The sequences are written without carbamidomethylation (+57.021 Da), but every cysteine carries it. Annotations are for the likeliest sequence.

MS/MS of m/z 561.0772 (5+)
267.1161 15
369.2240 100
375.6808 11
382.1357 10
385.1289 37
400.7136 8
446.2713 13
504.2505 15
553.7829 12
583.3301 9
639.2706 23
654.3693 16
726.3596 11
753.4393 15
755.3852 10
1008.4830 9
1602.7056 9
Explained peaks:
* 369.2240 = y3
* 375.6808 = y6++
* 504.2505 = y9++
* 553.7829 = y10++
* 755.3852 = b13++
* 267.1161 = a2
* 382.1357 = internal HED
Candidates, best first:
#1 MYQKPIIQSEYGADAVSGLHEDPPR: tentative

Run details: Material from Rattus norvegicus was analysed. Experimental condition: method: nanoLC-MS/MS, data-dependent acquisition, label-free. The protein sample was treated with trypsin for digestion.